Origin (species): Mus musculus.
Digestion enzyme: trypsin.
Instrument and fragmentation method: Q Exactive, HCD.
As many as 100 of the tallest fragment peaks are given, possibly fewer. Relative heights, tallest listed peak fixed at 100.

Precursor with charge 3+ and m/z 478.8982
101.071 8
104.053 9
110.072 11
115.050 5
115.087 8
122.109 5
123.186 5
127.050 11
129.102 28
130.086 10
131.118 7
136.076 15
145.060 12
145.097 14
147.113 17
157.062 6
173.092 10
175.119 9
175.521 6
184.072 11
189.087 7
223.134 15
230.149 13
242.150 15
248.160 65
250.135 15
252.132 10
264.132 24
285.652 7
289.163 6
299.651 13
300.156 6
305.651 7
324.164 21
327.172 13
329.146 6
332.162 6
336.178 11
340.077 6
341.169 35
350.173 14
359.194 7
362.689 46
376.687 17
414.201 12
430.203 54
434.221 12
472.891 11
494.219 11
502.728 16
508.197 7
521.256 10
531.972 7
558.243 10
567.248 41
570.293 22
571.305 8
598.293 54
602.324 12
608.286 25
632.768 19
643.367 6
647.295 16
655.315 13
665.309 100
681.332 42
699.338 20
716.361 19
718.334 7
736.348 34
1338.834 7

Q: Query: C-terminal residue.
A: Lysine, i.e. K.

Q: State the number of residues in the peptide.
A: Residues: 15.

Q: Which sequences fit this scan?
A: DRGTPATAGSSGETK (99%)

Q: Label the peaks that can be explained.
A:
GS-H2O internal 127.05
y1-H2O 129.10
y1-NH3 130.09
GS internal 145.06
AT-CO internal 145.10
y1 147.11
AT internal 173.09
y2-H2O 230.15
y2 248.16
b5 2+ 264.13
b6 2+ 299.65
b7-H2O 2+ 341.17
b7 2+ 350.17
y3-H2O 359.19
b8-H2O 2+ 376.69
b9 2+ 414.20
b4 430.20
y4 434.22
precursor-H2O 3+ 472.89
y5 521.26
b6 598.29
y6 608.29
y7-H2O 647.30
y7 665.31
b7-H2O 681.33
b7 699.34
y8-H2O 718.33
y8 736.35

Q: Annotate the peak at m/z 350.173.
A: m/z: 350.173 | Ion: b7 2+ | Description: the first 7 residues (DRGTPAT), charge 2+